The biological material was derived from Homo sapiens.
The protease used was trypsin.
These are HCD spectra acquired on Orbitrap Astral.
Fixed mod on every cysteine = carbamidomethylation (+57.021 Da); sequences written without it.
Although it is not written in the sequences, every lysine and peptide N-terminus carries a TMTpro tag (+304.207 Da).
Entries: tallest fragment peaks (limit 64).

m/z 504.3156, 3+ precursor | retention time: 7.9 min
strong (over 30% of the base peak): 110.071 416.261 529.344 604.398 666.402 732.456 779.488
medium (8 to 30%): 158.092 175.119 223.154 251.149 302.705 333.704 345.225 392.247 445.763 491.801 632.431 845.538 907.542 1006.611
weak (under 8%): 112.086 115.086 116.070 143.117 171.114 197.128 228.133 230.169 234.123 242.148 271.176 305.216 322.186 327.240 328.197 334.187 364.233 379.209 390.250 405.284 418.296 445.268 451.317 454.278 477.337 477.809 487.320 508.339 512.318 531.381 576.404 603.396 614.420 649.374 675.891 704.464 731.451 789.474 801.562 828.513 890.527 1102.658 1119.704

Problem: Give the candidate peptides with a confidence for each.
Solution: SLVQLHLAGLR (0.99)

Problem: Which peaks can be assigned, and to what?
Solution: 110.071: immonium H | 112.086: immonium R-NH3 | 143.117: int GL-CO | 158.092: y1-NH3 | 171.114: int GL | 175.119: y1 | 223.154: int LH-CO | 228.133: int VQ | 242.148: int QL | 251.149: int LH | 271.176: y2-NH3 | 305.216: cleaved tag | 322.186: int HLA | 328.197: y3-NH3 | 333.704: y6^2 | 345.225: y3 | 364.233: int LHL | 379.209: int QLH | 390.250: y7^2 | 392.247: b1 | 416.261: y4 | 445.763: y8-NH3^2 | 454.278: y8^2 | 477.337: a2 | 487.320: b2-H2O | 491.801: b6^2 | 512.318: y5-NH3 | 529.344: y5 | 576.404: a3 | 604.398: b3 | 649.374: y6-NH3 | 666.402: y6 | 704.464: a4 | 732.456: b4 | 779.488: y7 | 828.513: b5-NH3 | 845.538: b5 | 890.527: y8-NH3 | 907.542: y8 | 1006.611: y9 | 1102.658: y10-NH3 | 1119.704: y10